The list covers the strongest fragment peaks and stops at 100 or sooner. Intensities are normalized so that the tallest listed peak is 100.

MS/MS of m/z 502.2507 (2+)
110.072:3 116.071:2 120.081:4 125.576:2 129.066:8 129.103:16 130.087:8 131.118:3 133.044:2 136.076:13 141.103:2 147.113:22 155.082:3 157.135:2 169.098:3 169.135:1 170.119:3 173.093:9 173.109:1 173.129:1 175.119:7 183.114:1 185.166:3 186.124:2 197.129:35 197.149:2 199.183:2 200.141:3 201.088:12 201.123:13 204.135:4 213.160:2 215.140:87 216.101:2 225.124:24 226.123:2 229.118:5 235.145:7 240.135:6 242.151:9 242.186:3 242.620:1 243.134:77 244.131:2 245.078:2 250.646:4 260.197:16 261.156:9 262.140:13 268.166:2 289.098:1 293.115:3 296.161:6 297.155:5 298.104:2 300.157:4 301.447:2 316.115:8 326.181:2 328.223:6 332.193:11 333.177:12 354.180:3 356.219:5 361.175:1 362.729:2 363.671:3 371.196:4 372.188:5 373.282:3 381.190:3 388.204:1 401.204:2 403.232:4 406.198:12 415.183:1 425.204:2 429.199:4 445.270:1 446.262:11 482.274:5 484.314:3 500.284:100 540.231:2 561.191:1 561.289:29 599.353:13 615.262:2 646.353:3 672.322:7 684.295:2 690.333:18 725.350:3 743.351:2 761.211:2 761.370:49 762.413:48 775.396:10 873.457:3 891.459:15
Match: EIAEDLADK
Confidence: almost certain, 99%
Chemical formula: C42H70N10O18 | Calculated mass: 1002.4870 Da | Mass error: -0.1 ppm | Bond coverage: 7 of 8 | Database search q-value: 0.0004 | Species: Danio rerio | Precursor neutral mass: 1002.487 Da
Assigned peaks:
mz,ion
129.103,y1-H2O
130.087,y1-NH3
147.113,y1
173.093,int AE-CO
201.088,int AE
201.123,int DL-CO
215.140,a2
225.124,b2-H2O
229.118,int DL
243.134,b2
244.131,y2-H2O
245.078,int ED
262.140,y2
296.161,b3-H2O
298.104,int AED-H2O
300.157,int DLA
316.115,int AED
333.177,y3
381.190,y7++
415.183,int DLAD
425.204,b4-H2O
429.199,int IAED
446.262,y4
540.231,b5-H2O
561.289,y5
672.322,y6-H2O
690.333,y6
761.370,y7
Probable co-eluting peptide: IEYVPAAGGK (2+, m/z 502.77): y2 204.135, y3 261.156, y4 332.193, y5 403.232, b3 406.198, y6 500.284, y7 599.353, y8 762.413, y9 891.459

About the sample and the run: Sample from Danio rerio. Sample details: material: gastrointestinal tract. The protease used was trypsin. Instrument = Q Exactive HF; fragmentation = HCD.